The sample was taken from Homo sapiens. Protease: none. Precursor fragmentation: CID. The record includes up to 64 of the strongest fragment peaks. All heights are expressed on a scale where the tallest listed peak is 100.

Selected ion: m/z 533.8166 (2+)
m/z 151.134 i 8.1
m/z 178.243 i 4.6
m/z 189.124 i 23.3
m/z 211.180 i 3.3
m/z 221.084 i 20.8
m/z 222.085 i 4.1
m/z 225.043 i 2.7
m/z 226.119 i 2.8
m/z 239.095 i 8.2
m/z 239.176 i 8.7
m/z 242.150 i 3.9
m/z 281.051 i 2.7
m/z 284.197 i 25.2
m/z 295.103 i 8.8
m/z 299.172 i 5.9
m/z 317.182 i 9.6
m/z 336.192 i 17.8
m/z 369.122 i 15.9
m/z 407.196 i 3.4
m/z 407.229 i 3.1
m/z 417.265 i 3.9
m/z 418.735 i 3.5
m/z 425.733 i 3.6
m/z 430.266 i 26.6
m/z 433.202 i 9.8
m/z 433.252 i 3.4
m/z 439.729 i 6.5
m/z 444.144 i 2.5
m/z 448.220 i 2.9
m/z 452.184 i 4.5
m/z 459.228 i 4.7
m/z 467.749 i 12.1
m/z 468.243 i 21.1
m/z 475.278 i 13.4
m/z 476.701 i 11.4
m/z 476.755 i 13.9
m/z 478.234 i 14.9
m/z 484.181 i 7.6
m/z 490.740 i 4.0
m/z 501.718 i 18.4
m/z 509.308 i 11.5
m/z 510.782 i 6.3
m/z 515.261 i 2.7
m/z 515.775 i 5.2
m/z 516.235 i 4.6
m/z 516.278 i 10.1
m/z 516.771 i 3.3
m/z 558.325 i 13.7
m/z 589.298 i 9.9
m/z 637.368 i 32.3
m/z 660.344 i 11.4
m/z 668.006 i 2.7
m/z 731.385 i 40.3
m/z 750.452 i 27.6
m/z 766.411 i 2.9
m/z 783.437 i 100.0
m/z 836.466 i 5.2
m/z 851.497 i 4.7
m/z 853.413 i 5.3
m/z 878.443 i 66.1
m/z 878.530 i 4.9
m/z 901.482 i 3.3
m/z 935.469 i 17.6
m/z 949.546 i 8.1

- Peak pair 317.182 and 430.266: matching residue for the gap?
  Gap 113.084: leucine or isoleucine (L/I), residue mass 113.084.

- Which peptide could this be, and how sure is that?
  #1 GLLPQQIQAV [0.99]

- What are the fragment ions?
  189.124 (y2), 284.197 (b3), 299.172 (y3-H2O), 317.182 (y3), 430.266 (y4), 509.308 (b5), 558.325 (y5), 637.368 (b6), 750.452 (b7), 766.411 (y7-NH3), 783.437 (y7), 949.546 (b9)
Likely interfering peptide: RLFDQAFGL (2+, m/z 533.79): 336.192 (y3), 407.229 (y4), 417.265 (b3), 660.344 (b5), 731.385 (b6), 935.469 (b8)